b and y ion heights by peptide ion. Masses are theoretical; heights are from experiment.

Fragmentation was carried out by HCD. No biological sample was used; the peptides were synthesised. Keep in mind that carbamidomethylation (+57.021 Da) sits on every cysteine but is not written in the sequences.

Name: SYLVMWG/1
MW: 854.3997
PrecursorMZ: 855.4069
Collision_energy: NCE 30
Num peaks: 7
251.103 56 b2
262.119 21 y2
364.187 100 b3
393.159 6 y3
463.255 32 b4
594.296 4 b5
780.375 4 b6

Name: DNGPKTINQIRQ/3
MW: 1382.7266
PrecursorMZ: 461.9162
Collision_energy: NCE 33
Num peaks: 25
147.076 35 y1
208.634 2 y3(2+)
230.077 44 b2
272.664 2 y4(2+)
287.099 8 b3
303.178 100 y2
329.685 2 y5(2+)
384.151 2 b4
416.262 85 y3
420.714 1 b8(2+)
484.743 2 b9(2+)
500.799 6 y8(2+)
512.246 8 b5
544.320 61 y4
549.325 15 y9(2+)
577.836 36 y10(2+)
613.294 31 b6
619.336 2 b11(2+)
634.857 2 y11(2+)
658.363 57 y5
726.378 10 b7
771.447 12 y6
840.421 4 b8
872.495 20 y7
1000.590 4 y8

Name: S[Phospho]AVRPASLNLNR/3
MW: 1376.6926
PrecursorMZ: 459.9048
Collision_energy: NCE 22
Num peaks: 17
175.119 6 y1
201.627 4 y3(2+)
258.648 8 y4(2+)
289.162 19 y2
315.190 13 y5(2+)
358.706 4 y6(2+)
402.246 30 y3
442.751 5 y8(2+)
516.289 100 y4
520.802 18 y9(2+)
570.336 45 y10(2+)
605.854 19 y11(2+)
629.373 10 y5
662.302 3 b6
716.405 6 y6
749.334 11 b7
862.418 5 b8

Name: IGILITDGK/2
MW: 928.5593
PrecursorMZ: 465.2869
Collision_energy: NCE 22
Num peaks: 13
171.113 24 b2
204.134 11 y2
284.197 46 b3
319.161 5 y3
380.234 24 y7(2+)
397.281 22 b4
420.209 27 y4
510.365 6 b5
533.293 68 y5
646.377 100 y6
726.440 4 b7
759.461 31 y7
816.483 83 y8

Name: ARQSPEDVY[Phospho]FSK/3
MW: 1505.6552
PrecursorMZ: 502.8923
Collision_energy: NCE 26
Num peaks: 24
147.113 7 y1
222.122 9 b4(2+)
228.146 4 b2
234.145 9 y2
270.648 30 b5(2+)
335.169 27 b6(2+)
356.204 9 b3
362.159 18 y5(2+)
381.213 20 y3
392.683 30 b7(2+)
419.673 12 y6(2+)
442.217 9 b8(2+)
443.236 94 b4
532.720 22 y8(2+)
563.732 4 b9(2+)
576.236 1 y9(2+)
624.243 100 y4
669.331 35 b6
723.311 38 y5
784.358 47 b7
838.338 84 y6
883.427 5 b8
967.381 7 y7
1064.434 2 y8

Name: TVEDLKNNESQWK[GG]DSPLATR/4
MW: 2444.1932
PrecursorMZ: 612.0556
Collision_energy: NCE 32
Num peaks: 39
175.119 12 y1
201.123 68 b2
276.167 10 y2
279.174 20 y5(2+)
322.690 4 y6(2+)
330.166 6 b3
347.204 33 y3
457.733 1 b8(2+)
460.288 21 y4
468.241 2 y11(3+)
501.272 16 y8(2+)
522.254 1 b9(2+)
557.341 73 y5
594.312 35 y9(2+)
629.982 5 y15(3+)
644.373 61 y6
658.341 1 y10(2+)
667.676 4 y16(3+)
700.340 4 b17(3+)
701.857 6 y11(2+)
706.019 6 y17(3+)
722.839 2 b12(2+)
724.019 2 b18(3+)
749.033 18 y18(3+)
759.400 100 y7
766.379 3 y12(2+)
782.056 2 y19(3+)
800.415 1 b7
823.400 6 y13(2+)
843.908 1 b13(2+)
880.422 5 y14(2+)
914.458 2 b8
944.469 9 y15(2+)
1001.011 2 y16(2+)
1001.537 32 y8
1043.500 2 b9
1130.532 2 b10
1187.617 13 y9
1258.591 2 b11

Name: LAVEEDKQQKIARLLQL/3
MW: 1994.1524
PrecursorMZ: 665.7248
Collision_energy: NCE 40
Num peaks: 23
132.102 11 y1
185.128 100 b2
260.160 9 y2
284.197 8 b3
373.245 2 y3
413.239 1 b4
642.430 9 y5
669.933 7 y11(2+)
713.467 39 y6
727.446 6 y12(2+)
755.423 1 b13(2+)
791.967 4 y13(2+)
811.965 1 b14(2+)
826.551 31 y7
856.489 5 y14(2+)
906.023 3 y15(2+)
941.541 3 y16(2+)
954.646 23 y8
1082.704 25 y9
1210.763 18 y10
1338.858 3 y11
1453.885 3 y12
1582.927 1 y13

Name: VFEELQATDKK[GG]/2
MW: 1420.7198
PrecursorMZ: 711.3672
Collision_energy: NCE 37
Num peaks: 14
247.144 100 b2
261.156 49 y1
376.187 37 b3
389.251 91 y2
504.278 51 y3
505.229 20 b4
605.325 65 y4
618.313 5 b5
676.362 87 y5
804.421 25 y6
917.505 37 y7
1046.548 24 y8
1175.590 24 y9
1322.659 5 y10